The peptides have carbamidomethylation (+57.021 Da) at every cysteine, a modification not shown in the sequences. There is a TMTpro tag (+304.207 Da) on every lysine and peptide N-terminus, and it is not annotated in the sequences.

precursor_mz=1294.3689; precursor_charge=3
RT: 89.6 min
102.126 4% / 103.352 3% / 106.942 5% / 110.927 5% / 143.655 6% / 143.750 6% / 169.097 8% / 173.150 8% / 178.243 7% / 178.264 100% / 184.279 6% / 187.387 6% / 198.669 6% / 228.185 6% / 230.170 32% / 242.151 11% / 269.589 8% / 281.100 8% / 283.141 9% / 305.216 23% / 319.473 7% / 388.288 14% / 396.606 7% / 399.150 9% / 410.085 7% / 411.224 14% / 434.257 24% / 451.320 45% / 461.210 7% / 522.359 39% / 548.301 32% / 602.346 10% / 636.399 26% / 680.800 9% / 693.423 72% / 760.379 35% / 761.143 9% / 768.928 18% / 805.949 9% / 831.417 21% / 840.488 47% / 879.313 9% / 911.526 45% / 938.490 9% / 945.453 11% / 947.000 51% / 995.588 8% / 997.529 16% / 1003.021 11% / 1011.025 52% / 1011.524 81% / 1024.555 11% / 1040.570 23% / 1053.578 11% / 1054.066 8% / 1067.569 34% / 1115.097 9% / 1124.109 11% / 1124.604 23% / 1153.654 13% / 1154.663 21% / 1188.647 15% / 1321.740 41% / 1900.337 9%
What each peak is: 169.097 internal PA | 242.151 internal QI | 283.141 internal ANP | 305.216 whole tag | 411.224 internal PALE | 434.257 b1 | 451.320 y1 | 522.359 y2 | 548.301 b2 | 636.399 y3 | 693.423 y4 | 760.379 b4 | 831.417 b5 | 840.488 y5 | 911.526 y6 | 938.490 b12-NH3++ | 945.453 b6 | 947.000 b12++ | 1011.025 b13++ | 1011.524 b13++ isotope | 1040.570 y7 | 1067.569 b14++ | 1115.097 b15-H2O++ | 1124.109 b15++ | 1124.604 b15++ isotope | 1153.654 y8 | 1321.740 y10
Suggested sequence: ENPN[Deamidated]ANKGTLEDQIIQANPALEAFGNAK
Reliability: 95%
PTMs: deamidation on N4
Chemical formula: C151[13C]21H277N39[15N]6O55
Mass error: +1.6 ppm
Intensity explained: 65%
Cleavages seen: 18 of 27
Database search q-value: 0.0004
Protein: Myosin-6 (Myh6, Q02566)
Precursor neutral mass: 3880.085 Da
Residues whose order the peaks leave open: P3-N4, K7-D12, Q16-N18, P19-A20

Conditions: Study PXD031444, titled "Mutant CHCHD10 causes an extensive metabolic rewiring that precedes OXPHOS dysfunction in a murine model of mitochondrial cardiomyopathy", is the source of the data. This sample is of Mus musculus origin. Experimental condition: material: heart. Proteins were cut into peptides with trypsin. Data were collected with HCD fragmentation on Orbitrap Fusion Lumos.